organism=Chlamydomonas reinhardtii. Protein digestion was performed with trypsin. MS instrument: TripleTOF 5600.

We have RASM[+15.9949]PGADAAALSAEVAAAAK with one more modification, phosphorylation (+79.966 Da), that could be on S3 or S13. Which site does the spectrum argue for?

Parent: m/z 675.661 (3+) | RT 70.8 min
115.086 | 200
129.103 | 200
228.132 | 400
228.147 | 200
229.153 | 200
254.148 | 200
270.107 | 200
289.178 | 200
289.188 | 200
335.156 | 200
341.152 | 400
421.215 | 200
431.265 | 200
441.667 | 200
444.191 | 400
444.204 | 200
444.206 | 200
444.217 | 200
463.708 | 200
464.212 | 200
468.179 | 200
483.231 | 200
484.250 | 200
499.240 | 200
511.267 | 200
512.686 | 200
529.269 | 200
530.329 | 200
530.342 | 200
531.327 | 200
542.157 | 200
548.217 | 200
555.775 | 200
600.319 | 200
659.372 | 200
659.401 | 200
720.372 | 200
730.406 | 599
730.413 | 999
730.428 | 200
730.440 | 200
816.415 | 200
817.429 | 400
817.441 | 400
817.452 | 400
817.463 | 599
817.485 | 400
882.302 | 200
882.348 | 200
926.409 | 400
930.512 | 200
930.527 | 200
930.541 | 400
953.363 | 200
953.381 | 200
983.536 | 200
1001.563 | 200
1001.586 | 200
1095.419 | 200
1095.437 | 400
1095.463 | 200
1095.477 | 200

The assignment to S3 agrees with b(8)(2+) at 441.667, y(9) at 817.441 and b(11) at 1095.437, while the assignment to S13 does not. The modification lies on S3, hence RAS[+79.9663]M[+15.9949]PGADAAALSAEVAAAAK.

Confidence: 0.99
What each peak is: 129.103 y(1)-18; 228.147 b(2); 289.188 y(3); 335.156 b(7)-98(2+); 431.265 y(5); 441.667 b(8)(2+); 444.204 b(4)-98; 463.708 b(10)-98(2+); 464.212 b(10)-98(2+) M+1; 468.179 b(9)-18(2+); 530.329 y(6); 548.217 b(11)(2+); 555.775 b(12)-98(2+); 659.372 y(7); 730.406 y(8); 817.441 y(9); 882.302 b(8); 926.409 b(10)-98; 930.527 y(10); 953.363 b(9); 983.536 y(11)-18; 1001.563 y(11); 1095.437 b(11)